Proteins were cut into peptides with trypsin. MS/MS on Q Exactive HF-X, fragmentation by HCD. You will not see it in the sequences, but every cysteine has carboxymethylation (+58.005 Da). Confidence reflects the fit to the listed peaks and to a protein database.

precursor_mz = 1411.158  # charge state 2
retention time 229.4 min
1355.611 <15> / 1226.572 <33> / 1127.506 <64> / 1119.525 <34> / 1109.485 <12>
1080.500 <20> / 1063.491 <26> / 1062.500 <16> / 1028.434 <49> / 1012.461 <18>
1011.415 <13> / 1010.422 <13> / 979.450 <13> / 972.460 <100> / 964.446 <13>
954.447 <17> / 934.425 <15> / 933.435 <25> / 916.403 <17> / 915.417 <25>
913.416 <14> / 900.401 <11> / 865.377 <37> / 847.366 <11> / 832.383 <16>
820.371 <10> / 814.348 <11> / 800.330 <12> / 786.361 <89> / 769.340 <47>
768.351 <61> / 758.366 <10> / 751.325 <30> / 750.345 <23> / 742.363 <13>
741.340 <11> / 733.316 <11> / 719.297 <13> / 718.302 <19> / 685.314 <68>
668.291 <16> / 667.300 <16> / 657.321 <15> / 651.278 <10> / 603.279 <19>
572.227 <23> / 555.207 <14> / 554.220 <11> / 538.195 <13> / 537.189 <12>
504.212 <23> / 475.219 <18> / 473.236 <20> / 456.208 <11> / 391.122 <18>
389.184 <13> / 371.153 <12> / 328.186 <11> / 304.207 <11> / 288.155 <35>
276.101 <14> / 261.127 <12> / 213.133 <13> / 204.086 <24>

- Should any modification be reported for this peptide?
  Yes, it is modified: oxidation on M4.

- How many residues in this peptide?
  Residue count: 25.

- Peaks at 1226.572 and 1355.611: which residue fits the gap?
  Gap 129.039: glutamate (E), residue mass 129.043.

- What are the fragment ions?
  972.460 y10, 1127.506 b9, 1028.434 b8, 865.377 b7, 288.155 y3, 1119.525 y11, 1226.572 b10, 504.212 internal LM[Oxidation]QD, 572.227 internal PSEGSN, 603.279 b5, 718.302 b6, 475.219 b4, 954.447 y10-H2O, 1355.611 b11, 538.195 internal M[Oxidation]QDF, 1011.415 b8-NH3, 389.184 internal LM[Oxidation]Q, 1010.422 b8-H2O, 371.153 internal PSEG, 1109.485 b9-H2O, 554.220 internal QDFY, 847.366 b7-H2O, 328.186 b3

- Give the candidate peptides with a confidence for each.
  DVLM[Oxidation]QDFYVVESIFFPSEGSNLTPA (prob. 90%)

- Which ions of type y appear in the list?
  y3, y10 and y11.